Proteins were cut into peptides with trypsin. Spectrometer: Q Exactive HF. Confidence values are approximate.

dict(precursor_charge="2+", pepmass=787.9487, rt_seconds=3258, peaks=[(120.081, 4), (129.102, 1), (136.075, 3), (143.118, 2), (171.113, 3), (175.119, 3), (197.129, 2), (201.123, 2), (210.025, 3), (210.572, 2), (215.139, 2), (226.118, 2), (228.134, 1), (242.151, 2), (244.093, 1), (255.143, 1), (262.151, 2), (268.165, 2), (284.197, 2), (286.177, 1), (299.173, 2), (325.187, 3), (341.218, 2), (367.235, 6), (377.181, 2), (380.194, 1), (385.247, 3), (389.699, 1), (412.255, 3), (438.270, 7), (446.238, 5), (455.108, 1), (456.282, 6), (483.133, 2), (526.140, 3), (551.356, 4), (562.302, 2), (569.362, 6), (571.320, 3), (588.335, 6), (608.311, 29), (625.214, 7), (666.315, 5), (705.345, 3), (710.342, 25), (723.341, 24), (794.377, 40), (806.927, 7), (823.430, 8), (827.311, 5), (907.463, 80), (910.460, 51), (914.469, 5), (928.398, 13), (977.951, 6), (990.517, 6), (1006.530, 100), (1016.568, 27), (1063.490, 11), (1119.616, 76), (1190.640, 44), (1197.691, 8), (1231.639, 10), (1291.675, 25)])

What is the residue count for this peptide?
It contains 15 residues.

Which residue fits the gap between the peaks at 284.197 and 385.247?
Observed 101.050, residue mass 101.048, matched to threonine (T).

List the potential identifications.
AVLTAIVLADSFAQR - 99%

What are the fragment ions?
175.119: y1; 608.311: y5; 723.341: y6; 794.377: y7; 907.463: y8; 1006.530: y9; 1119.616: y10; 1190.640: y11; 171.113: b2; 284.197: b3; 385.247: b4; 456.282: b5; 569.362: b6; 367.235: b4-H2O; 438.270: b5-H2O; 551.356: b6-H2O; 143.118: a2; 197.129: int LT-H2O; 215.139: int LT; 268.165: int LTA-H2O; 286.177: int LTA; 120.081: F immonium

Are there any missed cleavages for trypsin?
No missed cleavages.

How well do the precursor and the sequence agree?
By calculation the m/z is 787.9487, which means an error of 0.0 ppm.

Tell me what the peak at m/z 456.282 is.
The ion b5 gives the peak at m/z 456.282; it corresponds to the first 5 residues (AVLTA), charge 1+.

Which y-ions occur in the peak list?
y1, y5, y6, y7, y8, y9, y10 and y11.